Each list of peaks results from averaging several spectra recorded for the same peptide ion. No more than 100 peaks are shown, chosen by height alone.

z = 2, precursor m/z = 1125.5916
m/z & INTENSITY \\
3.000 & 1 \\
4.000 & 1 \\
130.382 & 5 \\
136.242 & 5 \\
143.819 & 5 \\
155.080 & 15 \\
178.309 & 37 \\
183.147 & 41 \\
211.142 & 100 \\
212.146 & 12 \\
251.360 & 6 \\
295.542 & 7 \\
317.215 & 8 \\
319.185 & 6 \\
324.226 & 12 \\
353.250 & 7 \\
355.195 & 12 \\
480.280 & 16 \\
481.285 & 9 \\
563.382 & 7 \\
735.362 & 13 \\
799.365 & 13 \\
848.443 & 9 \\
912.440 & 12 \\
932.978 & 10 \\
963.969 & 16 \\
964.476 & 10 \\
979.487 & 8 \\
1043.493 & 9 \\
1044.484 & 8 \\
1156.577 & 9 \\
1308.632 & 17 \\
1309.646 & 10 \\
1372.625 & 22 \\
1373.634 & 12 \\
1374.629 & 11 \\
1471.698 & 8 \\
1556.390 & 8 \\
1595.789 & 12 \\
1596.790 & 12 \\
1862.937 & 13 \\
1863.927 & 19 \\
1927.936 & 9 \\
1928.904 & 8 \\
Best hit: PLIPGISTVSELMLGM(ox)DYGLK 0.99
Modified residues: oxidation on M16 | Calculated mass: 2249.1687 Da | Share of listed intensity explained: 80% | Protein: KHG/KDPG aldolase (eda, P0A955) | Protein positions: 110-130 | Taxon: Escherichia coli | Stretches of unproven order: P1-L2, P4-T8, S10-E11, G15-D17, G19-K21
Peak labels: 317.215 y3, 480.280 y4, 799.365 y7, 912.440 y8, 1043.493 y9, 1156.577 y10, 1372.625 y12, 1471.698 y13, 963.969 y18++, 211.142 b2, 324.226 b3, 735.362 y7-CH4SO, 848.443 y8-CH4SO, 979.487 y9-CH4SO, 1308.632 y12-CH4SO, 1595.789 y15-CH4SO, 1862.937 y18-CH4SO, 183.147 a2, 155.080 int(PG), 355.195 int(PGIS), 212.146 b2 iso1, 481.285 y4 iso1, 964.476 y18++ iso1, 1044.484 y9 iso1, 1309.646 y12-CH4SO iso1, 1373.634 y12 iso1, 1374.629 y12 iso2, 1596.790 y15-CH4SO iso1, 1863.927 y18-CH4SO iso1

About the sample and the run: Organism(s): Escherichia coli. Fragmentation was carried out by HCD.